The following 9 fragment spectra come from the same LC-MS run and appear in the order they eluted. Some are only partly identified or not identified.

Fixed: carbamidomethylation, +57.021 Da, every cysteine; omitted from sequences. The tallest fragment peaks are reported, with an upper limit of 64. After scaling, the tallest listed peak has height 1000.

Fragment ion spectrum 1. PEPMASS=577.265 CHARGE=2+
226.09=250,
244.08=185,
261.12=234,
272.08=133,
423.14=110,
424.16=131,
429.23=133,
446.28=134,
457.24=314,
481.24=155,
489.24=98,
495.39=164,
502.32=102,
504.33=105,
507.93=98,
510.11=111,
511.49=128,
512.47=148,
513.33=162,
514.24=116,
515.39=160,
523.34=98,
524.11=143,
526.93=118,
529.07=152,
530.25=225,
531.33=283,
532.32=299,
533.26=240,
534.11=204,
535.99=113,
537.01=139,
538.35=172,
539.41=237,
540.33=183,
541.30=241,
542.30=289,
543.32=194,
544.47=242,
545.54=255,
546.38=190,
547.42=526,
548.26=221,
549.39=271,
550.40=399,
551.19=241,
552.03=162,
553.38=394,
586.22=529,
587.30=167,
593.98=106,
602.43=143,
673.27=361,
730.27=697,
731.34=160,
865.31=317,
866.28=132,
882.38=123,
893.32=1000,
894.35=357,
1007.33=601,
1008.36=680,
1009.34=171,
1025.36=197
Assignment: S[+27.9949]RGQESGYNK
Confidence: toss-up
Competing matches: [+27.9949]-SRGQESGYNK [toss-up]
Taxon: Trypanosoma cruzi
Marked peaks (first sequence): 893.32 b8; 730.27 b7; 1007.33 b9; 586.22 b5; 673.27 b6; 894.35 b8 13C; 865.31 y8-NH3 or a8; 457.24 b4; 261.12 y2; 244.08 a2 or y2-NH3; 587.30 b5 13C; 731.34 b7 13C; 481.24 y4; 272.08 b2; 429.23 a4; 424.16 y3; 882.38 y8

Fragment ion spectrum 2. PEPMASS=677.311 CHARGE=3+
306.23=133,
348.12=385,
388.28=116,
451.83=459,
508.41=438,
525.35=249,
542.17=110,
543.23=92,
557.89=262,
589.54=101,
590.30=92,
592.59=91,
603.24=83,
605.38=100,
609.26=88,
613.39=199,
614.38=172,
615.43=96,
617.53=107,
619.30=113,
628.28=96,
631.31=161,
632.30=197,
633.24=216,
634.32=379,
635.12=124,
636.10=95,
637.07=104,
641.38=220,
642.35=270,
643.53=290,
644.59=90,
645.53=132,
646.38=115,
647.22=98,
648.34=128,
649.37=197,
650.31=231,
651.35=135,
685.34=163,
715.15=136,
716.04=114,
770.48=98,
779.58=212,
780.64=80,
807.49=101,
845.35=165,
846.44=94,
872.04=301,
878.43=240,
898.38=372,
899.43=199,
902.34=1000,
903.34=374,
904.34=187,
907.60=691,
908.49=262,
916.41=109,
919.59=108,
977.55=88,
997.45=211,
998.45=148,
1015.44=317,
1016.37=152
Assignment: [+42.0106]-SSAGQKDAEVIGCCHNVR
Confidence: very likely
Competing matches: none close
Backbone bonds with an ion: 11 of 17
Taxon: Trypanosoma cruzi
Marked peaks: 902.34 y7; 907.60 y16++; 451.83 y7++; 508.41 b10++; 634.32 y17+++; 903.34 y7 13C; 898.38 b9-H2O or y16-H2O++; 1015.44 y8 or b10; 872.04 y15++; 557.89 y9++; 525.35 y4; 779.58 y13++; 997.45 y8-H2O or b10-H2O; 845.35 y6; 685.34 y5; 388.28 y3; 916.41 b9; 846.44 y6 13C

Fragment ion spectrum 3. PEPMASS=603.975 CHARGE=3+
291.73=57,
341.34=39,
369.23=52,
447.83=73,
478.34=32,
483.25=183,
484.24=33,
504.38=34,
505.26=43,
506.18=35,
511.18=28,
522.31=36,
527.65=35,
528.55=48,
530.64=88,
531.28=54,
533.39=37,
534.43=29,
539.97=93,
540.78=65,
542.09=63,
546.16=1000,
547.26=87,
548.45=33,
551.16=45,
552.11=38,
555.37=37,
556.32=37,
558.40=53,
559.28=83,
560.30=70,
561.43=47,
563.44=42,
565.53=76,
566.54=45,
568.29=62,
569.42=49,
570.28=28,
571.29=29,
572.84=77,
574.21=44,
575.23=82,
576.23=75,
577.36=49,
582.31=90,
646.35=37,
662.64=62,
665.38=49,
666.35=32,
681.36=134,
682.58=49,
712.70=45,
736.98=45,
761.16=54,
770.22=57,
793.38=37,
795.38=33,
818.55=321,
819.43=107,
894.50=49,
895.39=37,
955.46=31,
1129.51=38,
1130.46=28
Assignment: SSPS[+27.9949]VAKDDTLVVNGHR
Confidence: likely
Competing matches: [+27.9949]-SSPSVAKDDTLVVNGHR [long shot]
Marked peaks (first sequence): 546.16 y15+++ or b16+++; 818.55 y15++ or b16++; 483.25 y4; 681.36 y6; 539.97 y15-H2O+++ or b16-H2O+++; 582.31 y5; 575.23 y16+++; 563.44 y10++; 1129.51 b11; 484.24 y4 13C; 1130.46 b11 13C

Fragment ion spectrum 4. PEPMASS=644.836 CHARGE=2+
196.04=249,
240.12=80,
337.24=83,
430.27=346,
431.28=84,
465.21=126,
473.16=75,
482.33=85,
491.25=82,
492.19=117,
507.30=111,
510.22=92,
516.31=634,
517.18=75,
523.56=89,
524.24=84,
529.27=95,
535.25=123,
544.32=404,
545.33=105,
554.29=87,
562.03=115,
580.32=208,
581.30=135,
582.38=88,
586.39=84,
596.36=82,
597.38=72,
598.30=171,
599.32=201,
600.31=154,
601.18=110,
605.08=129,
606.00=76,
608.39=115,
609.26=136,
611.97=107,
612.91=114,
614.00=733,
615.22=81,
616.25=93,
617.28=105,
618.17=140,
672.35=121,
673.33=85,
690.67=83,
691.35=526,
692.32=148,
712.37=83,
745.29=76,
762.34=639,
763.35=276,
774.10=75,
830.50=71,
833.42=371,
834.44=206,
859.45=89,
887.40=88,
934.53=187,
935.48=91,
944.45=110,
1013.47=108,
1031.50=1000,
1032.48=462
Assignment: [+27.9949]-TKPTAAFNPTGR
Confidence: likely
Competing matches: T[+27.9949]KPTAAFNPTGR [long shot]
Taxon: Trypanosoma cruzi
Marked peaks (first sequence): 1031.50 y10; 762.34 y7; 516.31 y10++; 691.35 y6; 1032.48 y10 13C; 544.32 y5; 833.42 y8; 430.27 y4; 763.35 y7 13C; 580.32 b6-H2O or y11++; 834.44 y8 13C; 934.53 y9; 598.30 b6; 692.32 y6 13C; 1013.47 y10-H2O; 545.33 y5 13C; 510.22 b5-NH3; 935.48 y9 13C; 859.45 b8; 431.28 y4 13C; 337.24 b3-H2O or y6-H2O++; 240.12 b2-H2O

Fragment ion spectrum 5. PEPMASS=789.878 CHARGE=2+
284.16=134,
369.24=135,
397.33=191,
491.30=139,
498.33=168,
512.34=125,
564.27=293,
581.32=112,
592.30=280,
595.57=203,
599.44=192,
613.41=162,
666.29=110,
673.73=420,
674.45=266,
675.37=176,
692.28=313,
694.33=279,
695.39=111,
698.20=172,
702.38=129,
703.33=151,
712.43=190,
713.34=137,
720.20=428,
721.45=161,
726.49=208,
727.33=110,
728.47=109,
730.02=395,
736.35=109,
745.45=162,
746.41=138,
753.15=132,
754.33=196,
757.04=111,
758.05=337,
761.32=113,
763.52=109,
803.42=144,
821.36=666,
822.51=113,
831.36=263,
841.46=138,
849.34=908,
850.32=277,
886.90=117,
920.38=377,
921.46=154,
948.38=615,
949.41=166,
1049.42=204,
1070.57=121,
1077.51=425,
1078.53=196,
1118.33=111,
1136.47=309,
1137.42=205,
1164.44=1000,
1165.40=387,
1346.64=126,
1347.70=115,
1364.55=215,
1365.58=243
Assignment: ITSISEVEQTDNS[+27.9949]K
Confidence: likely
Competing matches: none close
Marked peaks: 1164.44 y10; 849.34 y7; 948.38 y8; 720.20 y6; 1077.51 y9; 1165.40 y10 13C; 592.30 y5; 850.32 y7 13C; 831.36 a8 or y7-H2O; 1364.55 y12; 1078.53 y9 13C; 712.43 b7-H2O; 949.41 y8 13C; 491.30 y4; 841.46 b8-H2O; 284.16 b3-H2O; 1070.57 b10-H2O

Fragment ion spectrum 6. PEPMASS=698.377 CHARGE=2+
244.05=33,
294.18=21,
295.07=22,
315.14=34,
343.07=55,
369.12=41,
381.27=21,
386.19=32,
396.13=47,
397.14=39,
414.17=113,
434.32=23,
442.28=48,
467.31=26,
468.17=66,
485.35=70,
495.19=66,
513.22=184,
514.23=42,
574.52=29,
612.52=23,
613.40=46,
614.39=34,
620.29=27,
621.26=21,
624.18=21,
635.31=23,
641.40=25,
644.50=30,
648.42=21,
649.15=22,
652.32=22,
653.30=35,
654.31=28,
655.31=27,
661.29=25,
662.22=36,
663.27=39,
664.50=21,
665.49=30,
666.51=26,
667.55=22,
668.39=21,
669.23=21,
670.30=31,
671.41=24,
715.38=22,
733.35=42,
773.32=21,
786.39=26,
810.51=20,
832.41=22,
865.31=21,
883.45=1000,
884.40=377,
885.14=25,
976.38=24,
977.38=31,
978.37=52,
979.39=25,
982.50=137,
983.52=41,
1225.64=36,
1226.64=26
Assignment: AVGGEVPATAS[+27.9949]LAPK
Confidence: toss-up
Competing matches: AVGGEVPAT[+27.9949]ASLAPK [long shot]
Marked peaks (first sequence): 883.45 y9; 884.40 y9 13C; 513.22 b6; 982.50 y10; 414.17 b5; 495.19 b6-H2O; 396.13 b5-H2O; 514.23 b6 13C; 983.52 y10 13C; 663.27 b8-H2O; 1225.64 y13; 653.30 a8; 315.14 y3; 244.05 y2; 386.19 a5; 1226.64 y13 13C; 786.39 y8; 715.38 y7

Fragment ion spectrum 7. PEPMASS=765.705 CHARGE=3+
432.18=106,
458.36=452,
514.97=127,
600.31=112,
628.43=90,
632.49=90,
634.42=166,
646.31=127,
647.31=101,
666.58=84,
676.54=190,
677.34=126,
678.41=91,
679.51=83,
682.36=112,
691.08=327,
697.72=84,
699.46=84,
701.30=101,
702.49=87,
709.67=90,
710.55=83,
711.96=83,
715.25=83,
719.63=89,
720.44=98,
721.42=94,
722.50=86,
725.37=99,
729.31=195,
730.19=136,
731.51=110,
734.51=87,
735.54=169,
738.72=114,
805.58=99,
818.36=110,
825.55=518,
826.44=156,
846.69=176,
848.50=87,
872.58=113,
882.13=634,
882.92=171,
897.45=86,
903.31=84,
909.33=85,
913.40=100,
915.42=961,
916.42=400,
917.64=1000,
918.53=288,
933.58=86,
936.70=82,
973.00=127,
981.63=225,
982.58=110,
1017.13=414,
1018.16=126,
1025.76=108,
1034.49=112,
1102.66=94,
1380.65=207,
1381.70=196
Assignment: FDAQALLNAHGEIPAS[+27.9949]AEGEAR
Confidence: very likely
Competing matches: none close
Backbone bonds with an ion: 13 of 21
Marked peaks: 917.64 y18++; 915.42 y9; 882.13 y17++; 825.55 y16++; 458.36 y9++; 1017.13 y20++; 916.42 y9 13C; 691.08 b13++; 981.63 y19++; 1380.65 b13; 1381.70 b13 13C; 729.31 y7-H2O; 676.54 y13++; 634.42 b12++; 646.31 b6; 818.36 y8; 1025.76 b20++; 432.18 y4; 632.49 y6; 897.45 y9-H2O; 711.96 y14++

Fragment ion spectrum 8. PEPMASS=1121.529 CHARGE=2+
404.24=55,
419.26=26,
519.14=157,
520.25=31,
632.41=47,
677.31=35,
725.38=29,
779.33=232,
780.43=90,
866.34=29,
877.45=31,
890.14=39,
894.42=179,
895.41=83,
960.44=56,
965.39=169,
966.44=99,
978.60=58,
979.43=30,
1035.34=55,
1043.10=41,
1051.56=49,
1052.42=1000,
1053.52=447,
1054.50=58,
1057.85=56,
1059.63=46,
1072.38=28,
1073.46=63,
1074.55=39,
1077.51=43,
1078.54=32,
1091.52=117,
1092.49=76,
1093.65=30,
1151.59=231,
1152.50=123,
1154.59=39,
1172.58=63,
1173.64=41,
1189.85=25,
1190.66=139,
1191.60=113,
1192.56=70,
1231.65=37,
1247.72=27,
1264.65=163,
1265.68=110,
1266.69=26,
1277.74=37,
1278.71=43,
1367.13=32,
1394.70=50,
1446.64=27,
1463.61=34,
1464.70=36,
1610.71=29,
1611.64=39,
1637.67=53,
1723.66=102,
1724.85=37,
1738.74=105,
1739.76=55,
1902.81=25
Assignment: GILGYTDEELVSADFIN[+0.9840]DNR
Confidence: likely
Competing matches: GILGYTDEELVSADFINDN[+0.9840]R [long shot]
Marked peaks (first sequence): 1052.42 y9; 1053.52 y9 13C; 779.33 y6; 1151.59 y10; 894.42 y7; 965.39 y8; 1264.65 y11; 519.14 y4; 1190.66 b11; 1152.50 y10 13C; 1091.52 b10; 1191.60 b11 13C; 1265.68 y11 13C; 1738.74 y15; 1723.66 b16; 966.44 y8 13C; 780.43 y6 13C; 895.41 y7 13C; 1092.49 b10 13C; 1172.58 b11-H2O; 1073.46 b10-H2O; 978.60 b9; 960.44 b9-H2O; 1035.34 y9-NH3; 404.24 y3; 1739.76 y15 13C; 1637.67 y14; 632.41 y5; 1173.64 b11-H2O 13C; 1074.55 b10-H2O 13C; 1277.74 b12; 1724.85 b16 13C; 1464.70 b14 13C; 1463.61 b14; 520.25 y4 13C; 877.45 y7-NH3; 979.43 b9 13C; 1610.71 b15

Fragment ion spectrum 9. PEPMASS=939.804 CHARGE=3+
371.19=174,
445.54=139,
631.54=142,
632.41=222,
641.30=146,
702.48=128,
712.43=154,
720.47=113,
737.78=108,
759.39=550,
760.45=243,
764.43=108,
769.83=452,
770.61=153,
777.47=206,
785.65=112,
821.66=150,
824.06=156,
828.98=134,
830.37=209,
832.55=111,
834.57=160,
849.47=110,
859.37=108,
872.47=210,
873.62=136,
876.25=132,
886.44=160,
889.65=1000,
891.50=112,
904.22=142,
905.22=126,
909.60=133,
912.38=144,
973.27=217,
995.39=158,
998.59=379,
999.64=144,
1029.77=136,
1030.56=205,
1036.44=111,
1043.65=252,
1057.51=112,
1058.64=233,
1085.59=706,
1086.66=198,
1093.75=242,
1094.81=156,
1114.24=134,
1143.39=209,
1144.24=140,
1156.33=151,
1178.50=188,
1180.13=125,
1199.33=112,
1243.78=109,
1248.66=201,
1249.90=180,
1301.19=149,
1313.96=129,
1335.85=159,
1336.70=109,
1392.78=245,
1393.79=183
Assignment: AFAMGFASGSSALVTEVM[+15.9949]GGGLGAVSNLAK isolated at M+1
Confidence: likely
Competing matches: AFAM[+15.9949]GFASGSSALVTEVMGGGLGAVSNLAK isolated at M+1 [long shot]
Taxon: Trypanosoma cruzi
Marked peaks (first sequence): 1085.59 b12; 759.39 y8; 1043.65 y12; 1093.75 b24++; 973.27 b21++; 872.47 y9; 1143.39 b25++; 1086.66 b12 13C; 1335.85 b29++; 631.54 y6; 873.62 y9 13C; 1029.77 b22++; 702.48 y7; 1243.78 b27++; 764.43 b16++

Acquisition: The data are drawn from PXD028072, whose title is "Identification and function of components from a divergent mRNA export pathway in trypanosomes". The sample was prepared from Trypanosoma cruzi Dm28c. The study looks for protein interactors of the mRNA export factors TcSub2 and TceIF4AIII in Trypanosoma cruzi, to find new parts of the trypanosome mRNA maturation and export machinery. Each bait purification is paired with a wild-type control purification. Sample conditions: strain: Dm28c; treatment: pull-down bait TcSub2. The peptides come from proteins digested with trypsin. Data acquired on LTQ Orbitrap XL ETD. Fragment m/z values are accurate only to about 0.5.